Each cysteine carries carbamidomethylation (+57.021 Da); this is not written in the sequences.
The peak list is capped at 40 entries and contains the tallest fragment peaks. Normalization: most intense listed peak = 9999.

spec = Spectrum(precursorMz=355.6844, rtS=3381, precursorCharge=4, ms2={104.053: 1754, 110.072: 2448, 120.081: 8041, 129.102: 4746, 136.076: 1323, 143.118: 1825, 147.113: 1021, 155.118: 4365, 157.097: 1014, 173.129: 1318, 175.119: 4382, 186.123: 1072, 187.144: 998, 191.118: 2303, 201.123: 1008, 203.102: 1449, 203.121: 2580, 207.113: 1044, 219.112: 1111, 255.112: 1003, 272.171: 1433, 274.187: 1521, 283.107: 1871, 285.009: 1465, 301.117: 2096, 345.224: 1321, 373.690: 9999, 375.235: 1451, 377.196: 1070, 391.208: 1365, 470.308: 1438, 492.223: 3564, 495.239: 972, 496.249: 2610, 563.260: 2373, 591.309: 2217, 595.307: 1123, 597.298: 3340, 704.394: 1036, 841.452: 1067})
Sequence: VMPNHHLSQ[Deamidated]TVR
Conf.: fairly confident, 95%
Modifications: deamidation on Q9; Theoretical neutral mass: 1418.7089 Da; Precursor mass error: -0.3 ppm; Cleavages seen: 7 of 11; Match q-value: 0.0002
What each peak is: 175.119 is y1 +R, 274.187 is y2 +V, 375.235 is y3 +T, 591.309 is y5 +SQ[Deamidated], 704.394 is y6 +L, 841.452 is y7 +H, 595.307 is y10^2 +PNH, 203.121 is a2, 104.053 is imm. M, 110.072 is imm. H

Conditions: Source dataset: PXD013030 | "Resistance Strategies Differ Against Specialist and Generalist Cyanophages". Conditions of this sample: organism: Synechococcus; treatment: uninfected. Proteins were subjected to digestion with trypsin. Instrument and fragmentation method: Q Exactive, HCD.